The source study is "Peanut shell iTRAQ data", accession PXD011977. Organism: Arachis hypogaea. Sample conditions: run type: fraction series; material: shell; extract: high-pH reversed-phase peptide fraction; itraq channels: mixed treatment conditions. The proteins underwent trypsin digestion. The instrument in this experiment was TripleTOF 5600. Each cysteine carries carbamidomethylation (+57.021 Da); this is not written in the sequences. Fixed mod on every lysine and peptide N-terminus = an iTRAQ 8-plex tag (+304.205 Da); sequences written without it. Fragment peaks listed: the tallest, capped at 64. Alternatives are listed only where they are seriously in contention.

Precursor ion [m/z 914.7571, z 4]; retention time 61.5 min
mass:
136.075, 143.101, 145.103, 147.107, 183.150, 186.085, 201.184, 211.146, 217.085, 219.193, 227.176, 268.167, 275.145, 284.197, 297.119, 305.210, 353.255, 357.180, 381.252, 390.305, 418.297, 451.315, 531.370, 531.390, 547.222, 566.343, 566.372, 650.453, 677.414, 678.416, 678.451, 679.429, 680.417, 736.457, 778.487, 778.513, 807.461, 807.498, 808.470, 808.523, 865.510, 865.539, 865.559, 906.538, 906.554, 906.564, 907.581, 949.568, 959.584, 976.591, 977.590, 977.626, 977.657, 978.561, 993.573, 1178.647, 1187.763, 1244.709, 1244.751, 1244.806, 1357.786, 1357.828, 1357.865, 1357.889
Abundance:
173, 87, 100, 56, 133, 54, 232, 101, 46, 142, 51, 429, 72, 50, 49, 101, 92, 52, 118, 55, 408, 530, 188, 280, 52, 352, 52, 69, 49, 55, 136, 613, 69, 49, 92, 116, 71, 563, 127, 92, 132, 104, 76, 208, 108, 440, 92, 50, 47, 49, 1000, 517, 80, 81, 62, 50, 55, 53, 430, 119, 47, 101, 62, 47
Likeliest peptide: LLFEVAPLGLLIENAGGYSTDGQQSVLDK (very strong, 99%)
Modified residues: only the fixed ones; Calculated monoisotopic mass: 3654.9970 Da; Mass error: +0.6 ppm; Explained intensity: 61%
Fragment assignments: 451.315 [y1] | 566.343 [y2] | 679.429 [y3] | 778.487 [y4] | 865.539 [y5] | 993.573 [y6] | 1178.647 [y8] | 418.297 [b1] | 531.390 [b2] | 678.451 [b3] | 807.498 [b4] | 906.564 [b5] | 977.590 [b6] | 1244.751 [b9] | 1357.828 [b10] | 959.584 [b6-H2O] | 390.305 [a1] | 650.453 [a3] | 186.085 [internal-NA] | 227.176 [internal-LL] | 268.167 [internal-VAP] | 284.197 [internal-LGL] | 136.075 [imm. Y] | 305.210 [intact tag]